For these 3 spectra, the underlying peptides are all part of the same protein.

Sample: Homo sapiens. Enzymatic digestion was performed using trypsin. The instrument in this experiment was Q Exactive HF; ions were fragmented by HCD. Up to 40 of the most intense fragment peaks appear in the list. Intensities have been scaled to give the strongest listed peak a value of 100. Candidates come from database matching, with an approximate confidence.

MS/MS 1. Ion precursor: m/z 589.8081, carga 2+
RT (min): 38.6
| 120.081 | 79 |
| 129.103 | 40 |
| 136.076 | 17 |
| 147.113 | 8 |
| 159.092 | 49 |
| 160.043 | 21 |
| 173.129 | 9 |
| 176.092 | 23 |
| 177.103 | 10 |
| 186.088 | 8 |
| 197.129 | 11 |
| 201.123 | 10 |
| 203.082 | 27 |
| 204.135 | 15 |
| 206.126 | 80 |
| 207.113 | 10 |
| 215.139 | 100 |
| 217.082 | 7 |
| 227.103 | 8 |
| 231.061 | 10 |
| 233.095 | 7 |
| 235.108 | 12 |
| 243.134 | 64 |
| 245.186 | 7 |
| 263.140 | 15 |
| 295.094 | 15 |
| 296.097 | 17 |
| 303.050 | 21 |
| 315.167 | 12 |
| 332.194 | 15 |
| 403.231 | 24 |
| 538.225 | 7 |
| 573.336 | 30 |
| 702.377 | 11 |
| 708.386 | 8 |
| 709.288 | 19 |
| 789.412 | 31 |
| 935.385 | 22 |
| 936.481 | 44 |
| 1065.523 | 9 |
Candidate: LEFSEGLAQGK [99%]
Peak identities: 147.113 y1, 204.135 y2, 332.194 y3, 403.231 y4, 573.336 y6, 702.377 y7, 789.412 y8, 936.481 y9, 1065.523 y10, 243.134 b2, 129.103 y1-H2O, 315.167 y3-NH3, 215.139 a2, 186.088 QG internal, 207.113 FS-CO internal, 217.082 SE internal, 235.108 FS internal, 120.081 imm(F)

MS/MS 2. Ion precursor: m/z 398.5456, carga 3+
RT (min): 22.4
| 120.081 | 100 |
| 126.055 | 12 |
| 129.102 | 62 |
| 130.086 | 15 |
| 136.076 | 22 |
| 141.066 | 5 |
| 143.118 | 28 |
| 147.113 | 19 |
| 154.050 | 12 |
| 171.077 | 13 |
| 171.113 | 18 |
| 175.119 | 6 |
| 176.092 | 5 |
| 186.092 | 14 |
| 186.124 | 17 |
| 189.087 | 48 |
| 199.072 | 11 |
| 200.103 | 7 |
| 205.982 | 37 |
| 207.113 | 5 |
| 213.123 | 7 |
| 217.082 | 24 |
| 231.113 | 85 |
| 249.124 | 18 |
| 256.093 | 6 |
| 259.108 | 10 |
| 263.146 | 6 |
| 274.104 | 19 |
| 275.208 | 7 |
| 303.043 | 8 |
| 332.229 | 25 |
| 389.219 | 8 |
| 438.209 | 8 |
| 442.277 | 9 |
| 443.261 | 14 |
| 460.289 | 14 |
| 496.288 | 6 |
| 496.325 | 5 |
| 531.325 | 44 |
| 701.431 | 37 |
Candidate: EFSEGLAQGKK [99%]
Peak identities: 147.113 y1, 275.208 y2, 332.229 y3, 460.289 y4, 531.325 y5, 701.431 y7, 129.102 y1-H2O, 130.086 y1-NH3, 442.277 y4-H2O, 443.261 y4-NH3, 259.108 b2-H2O, 249.124 a2, 256.093 SEG-H2O internal, 274.104 SEG internal, 120.081 imm(F)

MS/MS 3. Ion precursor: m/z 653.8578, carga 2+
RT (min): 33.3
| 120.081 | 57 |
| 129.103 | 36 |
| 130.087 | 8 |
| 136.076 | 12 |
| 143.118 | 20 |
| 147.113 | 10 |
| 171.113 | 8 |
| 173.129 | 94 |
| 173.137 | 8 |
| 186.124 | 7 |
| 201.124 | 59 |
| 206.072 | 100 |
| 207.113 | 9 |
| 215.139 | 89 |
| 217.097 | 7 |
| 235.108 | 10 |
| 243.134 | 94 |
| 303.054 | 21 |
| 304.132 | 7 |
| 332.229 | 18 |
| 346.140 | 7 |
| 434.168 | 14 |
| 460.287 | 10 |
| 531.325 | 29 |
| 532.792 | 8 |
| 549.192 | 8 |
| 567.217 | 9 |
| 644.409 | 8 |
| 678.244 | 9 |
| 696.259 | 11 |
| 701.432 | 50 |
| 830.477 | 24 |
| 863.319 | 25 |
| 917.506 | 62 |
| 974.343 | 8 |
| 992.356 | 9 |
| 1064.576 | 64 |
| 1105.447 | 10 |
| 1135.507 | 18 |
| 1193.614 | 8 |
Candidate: LEFSEGLAQGKK [99%]
Peak identities: 147.113 y1, 332.229 y3, 460.287 y4, 531.325 y5, 644.409 y6, 701.432 y7, 830.477 y8, 917.506 y9, 1064.576 y10, 532.792 y10++, 1193.614 y11, 243.134 b2, 129.103 y1-H2O, 130.087 y1-NH3, 215.139 a2, 143.118 GL-CO internal, 171.113 GL internal, 186.124 GK internal, 207.113 FS-CO internal, 217.097 FS-H2O internal, 235.108 FS internal, 120.081 imm(F)

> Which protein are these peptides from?
Noggin (NOG, Q13253).

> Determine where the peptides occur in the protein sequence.
LEFSEGLAQGK (123-133), LEFSEGLAQGKK (123-134), EFSEGLAQGKK (124-134).

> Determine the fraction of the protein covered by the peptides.
The coverage comes to 12 of 232 residues, or 5%.